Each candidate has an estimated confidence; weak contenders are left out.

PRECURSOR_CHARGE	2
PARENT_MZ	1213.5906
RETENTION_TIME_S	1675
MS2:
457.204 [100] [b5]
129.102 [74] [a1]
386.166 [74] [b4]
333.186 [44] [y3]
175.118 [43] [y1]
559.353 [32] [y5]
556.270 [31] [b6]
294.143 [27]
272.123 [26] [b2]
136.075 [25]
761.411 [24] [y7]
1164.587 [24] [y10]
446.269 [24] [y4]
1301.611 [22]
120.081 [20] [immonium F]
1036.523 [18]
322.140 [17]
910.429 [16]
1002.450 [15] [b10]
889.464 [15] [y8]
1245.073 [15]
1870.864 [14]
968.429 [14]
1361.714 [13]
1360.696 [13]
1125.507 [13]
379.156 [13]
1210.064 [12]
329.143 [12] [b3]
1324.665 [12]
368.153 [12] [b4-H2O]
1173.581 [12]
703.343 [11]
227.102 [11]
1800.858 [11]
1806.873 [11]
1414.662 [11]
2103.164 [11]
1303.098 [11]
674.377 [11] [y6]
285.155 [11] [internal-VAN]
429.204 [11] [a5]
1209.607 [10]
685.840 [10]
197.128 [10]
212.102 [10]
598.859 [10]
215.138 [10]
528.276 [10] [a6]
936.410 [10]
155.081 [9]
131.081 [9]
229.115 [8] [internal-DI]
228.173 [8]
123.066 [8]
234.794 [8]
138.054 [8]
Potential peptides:
1. [+57.0215]-VDGGAVANNFLM[+15.9949]QFQSDILGTR 75%
Measured neutral mass: 2425.167 Da

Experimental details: enzyme=trypsin. Instrument = Q Exactive HF; fragmentation = HCD.